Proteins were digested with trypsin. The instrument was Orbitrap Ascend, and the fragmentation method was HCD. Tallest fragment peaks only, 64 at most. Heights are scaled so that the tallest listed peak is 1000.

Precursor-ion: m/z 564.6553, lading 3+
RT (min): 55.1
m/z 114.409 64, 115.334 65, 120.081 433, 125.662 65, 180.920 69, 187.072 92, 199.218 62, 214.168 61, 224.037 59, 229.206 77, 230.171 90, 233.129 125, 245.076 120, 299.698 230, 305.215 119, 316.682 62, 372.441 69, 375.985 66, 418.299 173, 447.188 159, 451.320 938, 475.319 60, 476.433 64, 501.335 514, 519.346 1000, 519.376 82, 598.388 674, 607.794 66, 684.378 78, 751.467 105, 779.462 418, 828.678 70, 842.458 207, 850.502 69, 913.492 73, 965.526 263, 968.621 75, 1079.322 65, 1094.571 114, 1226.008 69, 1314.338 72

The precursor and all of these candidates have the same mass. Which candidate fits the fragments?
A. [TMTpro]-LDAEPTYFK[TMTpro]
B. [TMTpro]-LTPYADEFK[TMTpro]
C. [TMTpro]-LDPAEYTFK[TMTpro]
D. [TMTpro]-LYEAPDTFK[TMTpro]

The answer is B.

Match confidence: 0.99
Peak labels:
451.320 → y1
598.388 → y2
299.698 → y2++
842.458 → y4
913.492 → y5
418.299 → b1
519.346 → b2
779.462 → b4
850.502 → b5
965.526 → b6
1094.571 → b7
501.335 → b2-H2O
751.467 → a4
187.072 → internal AD
245.076 → internal DE
447.188 → internal PYAD
120.081 → imm F
305.215 → whole tag